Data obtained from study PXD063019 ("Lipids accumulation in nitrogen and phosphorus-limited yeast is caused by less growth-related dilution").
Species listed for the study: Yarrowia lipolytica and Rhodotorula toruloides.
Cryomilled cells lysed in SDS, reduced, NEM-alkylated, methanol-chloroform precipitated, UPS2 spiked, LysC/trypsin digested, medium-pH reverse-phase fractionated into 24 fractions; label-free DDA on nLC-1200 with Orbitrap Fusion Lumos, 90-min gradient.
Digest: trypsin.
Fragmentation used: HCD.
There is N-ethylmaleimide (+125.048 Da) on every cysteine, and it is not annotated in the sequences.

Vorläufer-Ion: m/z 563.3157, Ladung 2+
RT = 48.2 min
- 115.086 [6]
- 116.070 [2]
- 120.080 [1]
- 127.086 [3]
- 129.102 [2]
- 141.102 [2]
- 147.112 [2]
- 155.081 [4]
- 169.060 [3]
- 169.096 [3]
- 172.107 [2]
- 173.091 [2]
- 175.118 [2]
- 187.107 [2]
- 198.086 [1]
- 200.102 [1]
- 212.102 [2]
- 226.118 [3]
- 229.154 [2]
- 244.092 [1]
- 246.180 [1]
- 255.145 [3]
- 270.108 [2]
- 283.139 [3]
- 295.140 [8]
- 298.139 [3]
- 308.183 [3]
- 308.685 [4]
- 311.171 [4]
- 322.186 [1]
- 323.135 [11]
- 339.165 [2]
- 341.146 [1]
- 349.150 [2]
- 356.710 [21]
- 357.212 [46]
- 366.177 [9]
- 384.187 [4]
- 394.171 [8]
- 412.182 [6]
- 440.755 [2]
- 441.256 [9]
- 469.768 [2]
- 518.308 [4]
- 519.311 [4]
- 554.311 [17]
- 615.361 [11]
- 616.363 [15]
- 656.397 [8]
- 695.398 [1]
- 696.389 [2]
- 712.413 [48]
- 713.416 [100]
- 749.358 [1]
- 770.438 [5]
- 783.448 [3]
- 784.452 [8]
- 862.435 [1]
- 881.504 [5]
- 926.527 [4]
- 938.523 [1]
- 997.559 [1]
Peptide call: QAGVNPAELVK
Conf.: 85%
Mods: none
Molecular formula: C49H84N14O16
Calculated mass: 1124.6190 Da
Share of listed intensity explained: 11%
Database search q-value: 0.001
Assigned peaks: prec-18(2+) = 554.311; y6 = 656.397; y7 = 770.438; y9 = 926.527; y1-18 = 129.102; a2 = 172.107; y1 = 147.112; b4-17 = 339.165; y2-17 = 229.154; b9-18 = 862.435; b2 = 200.102; y10 = 997.559; b8-18 = 749.358; y2 = 246.180